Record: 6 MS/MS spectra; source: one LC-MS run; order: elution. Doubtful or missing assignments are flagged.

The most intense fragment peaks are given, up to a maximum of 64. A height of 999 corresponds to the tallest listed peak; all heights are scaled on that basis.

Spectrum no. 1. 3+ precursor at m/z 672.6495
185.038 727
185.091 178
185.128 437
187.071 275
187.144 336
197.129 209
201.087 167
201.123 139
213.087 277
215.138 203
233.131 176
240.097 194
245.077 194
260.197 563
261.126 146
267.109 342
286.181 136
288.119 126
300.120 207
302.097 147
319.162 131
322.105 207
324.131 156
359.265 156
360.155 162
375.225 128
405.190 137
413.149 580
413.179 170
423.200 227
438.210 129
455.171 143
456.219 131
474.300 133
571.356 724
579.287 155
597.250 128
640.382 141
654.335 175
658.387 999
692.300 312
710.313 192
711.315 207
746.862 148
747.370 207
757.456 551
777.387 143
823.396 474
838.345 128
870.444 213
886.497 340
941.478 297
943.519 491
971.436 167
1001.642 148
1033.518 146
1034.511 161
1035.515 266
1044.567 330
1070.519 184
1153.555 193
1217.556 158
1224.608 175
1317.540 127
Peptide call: IAEDEGIAM(+15.99)EAGHW(+15.99)DLVK
Confidence in the match: very weak
Observed mass: 2014.927 Da
Peak labels: {"y3": 359.27, "y4": 474.30, "y7": 870.44, "y8": 941.48, "y9": 1070.52, "y10": 1217.56, "b2": 185.13, "y10-CH4SO": 1153.56, "b6-H2O": 597.25, "a3": 286.18}

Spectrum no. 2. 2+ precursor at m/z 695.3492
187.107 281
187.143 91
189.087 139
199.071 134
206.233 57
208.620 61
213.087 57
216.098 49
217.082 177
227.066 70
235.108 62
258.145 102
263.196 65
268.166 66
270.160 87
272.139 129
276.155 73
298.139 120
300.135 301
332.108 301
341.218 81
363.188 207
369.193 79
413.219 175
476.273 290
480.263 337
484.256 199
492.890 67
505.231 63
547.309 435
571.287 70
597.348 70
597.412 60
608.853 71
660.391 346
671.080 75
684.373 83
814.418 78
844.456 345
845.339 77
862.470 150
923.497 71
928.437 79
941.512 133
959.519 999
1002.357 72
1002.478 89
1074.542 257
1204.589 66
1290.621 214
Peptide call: VSEDPW(+15.99)IALSEK
Confidence in the match: moderate
Observed mass: 1388.684 Da
Peak labels: {"y2": 276.16, "y3": 363.19, "y4": 476.27, "y5": 547.31, "y6": 660.39, "y7": 862.47, "y8": 959.52, "y8++": 480.26, "y9": 1074.54, "y11": 1290.62, "b2": 187.11, "y2-H2O": 258.15, "y7-H2O": 844.46, "y8-H2O": 941.51, "b3-H2O": 298.14, "internal-SE-CO": 189.09, "internal-SE-H2O": 199.07, "internal-DP": 213.09, "internal-SE": 217.08, "internal-PW(+15.99)-CO": 272.14, "internal-PW(+15.99)": 300.14, "internal-SED": 332.11, "internal-PW(+15.99)I": 413.22, "internal-PW(+15.99)IA": 484.26, "internal-PW(+15.99)IALS": 684.37}

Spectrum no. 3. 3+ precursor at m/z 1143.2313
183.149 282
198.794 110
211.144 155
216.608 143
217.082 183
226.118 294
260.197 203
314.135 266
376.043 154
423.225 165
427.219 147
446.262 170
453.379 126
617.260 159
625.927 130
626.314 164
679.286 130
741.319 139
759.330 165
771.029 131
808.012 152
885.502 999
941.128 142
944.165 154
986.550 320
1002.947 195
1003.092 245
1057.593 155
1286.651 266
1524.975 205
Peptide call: SEPIPDPSGYAAM(+15.99)VVLGGPQSANDATPQITGELK with an M+1 precursor
Confidence in the match: strong
Monoisotopic mass: 3425.6661 Da
Organism: Chlorobaculum tepidum
Observed mass: 3426.672 Da (M+1 peak)
Peak labels: {"y2": 260.20, "y4": 446.26, "y8": 885.50, "y9": 986.55, "y10": 1057.59, "y12": 1286.65, "b2": 217.08, "b3": 314.14, "b4": 427.22, "internal-PI-CO": 183.15, "internal-PI": 211.14, "internal-PQ": 226.12, "internal-PIPD": 423.23, "internal-PDPSGY": 617.26, "internal-PQITGE": 626.31}

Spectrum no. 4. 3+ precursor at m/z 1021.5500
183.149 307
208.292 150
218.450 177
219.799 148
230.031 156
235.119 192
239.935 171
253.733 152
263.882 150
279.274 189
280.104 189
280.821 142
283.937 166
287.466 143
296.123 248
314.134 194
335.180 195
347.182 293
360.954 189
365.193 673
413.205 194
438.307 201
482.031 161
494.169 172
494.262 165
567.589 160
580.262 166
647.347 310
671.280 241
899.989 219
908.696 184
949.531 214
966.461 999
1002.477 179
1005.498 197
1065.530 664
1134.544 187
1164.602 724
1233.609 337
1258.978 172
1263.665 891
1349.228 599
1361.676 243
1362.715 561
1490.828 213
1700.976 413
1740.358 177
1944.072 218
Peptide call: INHPSEVVELDQPIKVVVVGFDENTKR with an M+1 precursor
Confidence in the match: strong
Monoisotopic mass: 3060.6244 Da
Organism: Chlorobaculum tepidum
Observed mass: 3061.628 Da (M+1 peak)
Peak labels: {"y5": 647.35, "y8": 966.46, "y9": 1065.53, "y10": 1164.60, "y11": 1263.67, "y13": 1490.83, "y15": 1700.98, "y17": 1944.07, "y24++": 1349.23, "b3": 365.19, "b9": 1005.50, "b11": 1233.61, "b12": 1361.68, "b16++": 899.99, "b17++": 949.53, "b3-H2O": 347.18, "internal-HP": 235.12, "internal-PSE-H2O": 296.12, "internal-PSE": 314.13, "internal-PSEV": 413.21, "internal-PIKV": 438.31}

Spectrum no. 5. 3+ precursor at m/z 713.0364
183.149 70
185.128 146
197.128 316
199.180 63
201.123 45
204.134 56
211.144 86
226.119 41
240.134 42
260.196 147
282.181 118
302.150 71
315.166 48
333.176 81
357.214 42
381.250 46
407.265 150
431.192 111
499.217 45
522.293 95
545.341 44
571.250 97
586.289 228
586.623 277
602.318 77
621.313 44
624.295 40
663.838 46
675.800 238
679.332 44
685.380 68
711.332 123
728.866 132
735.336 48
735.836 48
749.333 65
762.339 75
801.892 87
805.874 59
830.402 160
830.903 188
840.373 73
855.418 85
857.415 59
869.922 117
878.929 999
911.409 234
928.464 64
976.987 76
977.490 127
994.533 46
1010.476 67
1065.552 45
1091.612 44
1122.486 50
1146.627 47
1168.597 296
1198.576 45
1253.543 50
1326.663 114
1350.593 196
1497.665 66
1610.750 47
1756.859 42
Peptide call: ALPVPGFEGTPGATNAIDFLK, carrying a sodium ion in place of a proton (+21.982 Da) at an undetermined site
Confidence in the match: weak
Observed mass: 2136.087 Da
Peak labels: {"y2": 260.20, "y3": 407.27, "y3++": 204.13, "y11": 1168.60, "y13": 1326.66, "y13++": 663.84, "y15++": 801.89, "y16++": 830.40, "y17": 1756.86, "y17++": 878.93, "y18++": 928.46, "y19++": 976.99, "b2": 185.13, "b3": 282.18, "b4": 381.25, "y17-H2O++": 869.92, "internal-PGA": 226.12, "internal-PGF": 302.15, "internal-PGFE": 431.19, "y16++ iso1": 830.90, "y19++ iso1": 977.49}

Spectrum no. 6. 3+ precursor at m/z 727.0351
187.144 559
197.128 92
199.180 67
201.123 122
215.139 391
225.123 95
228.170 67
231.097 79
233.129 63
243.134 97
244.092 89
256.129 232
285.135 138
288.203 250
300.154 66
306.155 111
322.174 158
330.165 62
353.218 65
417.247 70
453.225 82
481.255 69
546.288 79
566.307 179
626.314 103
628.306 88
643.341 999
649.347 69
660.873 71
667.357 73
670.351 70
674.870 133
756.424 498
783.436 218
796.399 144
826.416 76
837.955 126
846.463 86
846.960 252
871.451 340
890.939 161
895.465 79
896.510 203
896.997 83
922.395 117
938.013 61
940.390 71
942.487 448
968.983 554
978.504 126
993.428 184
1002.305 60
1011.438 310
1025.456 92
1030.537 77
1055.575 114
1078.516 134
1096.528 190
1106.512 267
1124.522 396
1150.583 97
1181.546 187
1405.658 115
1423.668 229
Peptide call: EIGVENFEALIADIPEEIR plus a sodium ion in place of a proton (+21.982 Da), site not determined
Confidence in the match: strong
Organism: Chlorobaculum tepidum
Observed mass: 2178.083 Da
Peak labels: {"y2": 288.20, "y3": 417.25, "y4": 546.29, "y5": 643.34, "y5++": 322.17, "y6": 756.42, "y7": 871.45, "y8": 942.49, "y9": 1055.58, "y14++": 826.42, "y15++": 890.94, "y17++": 968.98, "b2": 243.13, "b3": 300.15, "b9": 1011.44, "b10": 1124.52, "b13": 1423.67, "y5-NH3": 626.31, "b2-H2O": 225.12, "b8-H2O": 922.40, "b9-H2O": 993.43, "b10-H2O": 1106.51, "b13-H2O": 1405.66, "a2": 215.14, "a10": 1096.53, "internal-EN": 244.09}

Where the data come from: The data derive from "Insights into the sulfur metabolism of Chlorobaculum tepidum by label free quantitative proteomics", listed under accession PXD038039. organism=Chlorobaculum tepidum TLS. Recorded for this sample: material: whole cell lysate; time: 20 hours post incubation. The proteins were cleaved with trypsin. Fragmentation was done with HCD.